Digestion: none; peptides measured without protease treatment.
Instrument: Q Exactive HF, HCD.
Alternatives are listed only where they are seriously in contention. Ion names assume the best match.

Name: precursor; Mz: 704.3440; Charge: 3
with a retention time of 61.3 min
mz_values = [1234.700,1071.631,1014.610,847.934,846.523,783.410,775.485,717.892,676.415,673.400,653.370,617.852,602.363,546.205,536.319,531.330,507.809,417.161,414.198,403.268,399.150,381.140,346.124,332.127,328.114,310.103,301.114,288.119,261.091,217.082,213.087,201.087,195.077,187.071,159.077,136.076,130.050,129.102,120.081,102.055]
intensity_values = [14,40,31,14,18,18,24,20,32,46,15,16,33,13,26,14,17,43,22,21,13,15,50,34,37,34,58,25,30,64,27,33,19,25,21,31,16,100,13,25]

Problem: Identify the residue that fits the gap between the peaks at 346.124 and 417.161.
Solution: The interval measures 71.037 and matches alanine (A), residue mass 71.037.

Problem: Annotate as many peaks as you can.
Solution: 102.055 [a1], 130.050 [b1], 136.076 [Imm-Y], 159.077 [DA-CO internal], 187.071 [DA internal], 201.087 [AE internal], 213.087 [b2-H2O], 217.082 [TD internal], 261.091 [EM internal], 288.119 [TDA internal], 328.114 [b3-H2O], 332.127 [AEM internal], 346.124 [b3], 399.150 [b4-H2O], 417.161 [b4], 507.809 [y9^2], 536.319 [y10^2], 546.205 [b5], 617.852 [y11^2], 653.370 [y12^2], 676.415 [y5], 717.892 [y13^2], 775.485 [y6], 783.410 [y14^2], 846.523 [y7], 847.934 [y15^2], 1014.610 [y9], 1071.631 [y10], 1234.700 [y11]

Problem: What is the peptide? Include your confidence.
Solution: [Acetyl]-STDAEMEAYGPAAVYLRKP - very strong, 99%

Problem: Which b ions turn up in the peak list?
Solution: b1, b3, b4 and b5.

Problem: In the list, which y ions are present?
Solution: y5, y6, y7, y9, y10, y11, y12, y13, y14 and y15.